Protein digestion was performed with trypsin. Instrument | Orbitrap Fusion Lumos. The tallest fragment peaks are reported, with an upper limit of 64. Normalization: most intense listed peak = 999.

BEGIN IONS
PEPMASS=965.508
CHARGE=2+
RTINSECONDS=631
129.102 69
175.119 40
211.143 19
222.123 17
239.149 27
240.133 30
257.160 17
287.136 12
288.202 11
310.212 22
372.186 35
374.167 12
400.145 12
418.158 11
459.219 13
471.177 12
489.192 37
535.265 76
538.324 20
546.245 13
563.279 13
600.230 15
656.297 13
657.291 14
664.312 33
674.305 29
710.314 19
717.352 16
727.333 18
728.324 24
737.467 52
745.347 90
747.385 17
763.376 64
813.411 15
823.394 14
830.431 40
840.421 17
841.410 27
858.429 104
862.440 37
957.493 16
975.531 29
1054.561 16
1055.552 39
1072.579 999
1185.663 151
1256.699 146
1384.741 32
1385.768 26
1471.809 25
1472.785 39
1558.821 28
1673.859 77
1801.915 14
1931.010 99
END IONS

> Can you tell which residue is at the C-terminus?
It is arginine (R).

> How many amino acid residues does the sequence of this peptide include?
The peptide has 17 residues.

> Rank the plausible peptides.
KQDSSQAIPLVVESC[Carbamidomethyl]IR (secure, 99%)

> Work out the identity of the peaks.
175.119 [y(1)]; 211.143 [internal IP]; 239.149 [b(2)-H2O]; 240.133 [b(2)-NH3]; 257.160 [b(2)]; 287.136 [internal SQA]; 288.202 [y(2)]; 310.212 [internal PLV]; 372.186 [b(3)]; 374.167 [internal SSQA]; 418.158 [internal QDSS]; 459.219 [b(4)]; 535.265 [y(4)]; 538.324 [internal PLVVE]; 546.245 [b(5)]; 656.297 [b(6)-H2O]; 664.312 [y(5)]; 674.305 [b(6)]; 717.352 [a(7)]; 727.333 [b(7)-H2O]; 728.324 [b(7)-NH3]; 745.347 [b(7)]; 763.376 [y(6)]; 830.431 [a(8)]; 840.421 [b(8)-H2O]; 841.410 [b(8)-NH3]; 858.429 [b(8)]; 862.440 [y(7)]; 975.531 [y(8)]; 1054.561 [y(9)-H2O]; 1055.552 [y(9)-NH3]; 1072.579 [y(9)]; 1185.663 [y(10)]; 1256.699 [y(11)]; 1558.821 [y(14)]; 1673.859 [y(15)]; 1801.915 [y(16)]

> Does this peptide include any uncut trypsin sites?
The missed-cleavage count is 1, with no cut after K1.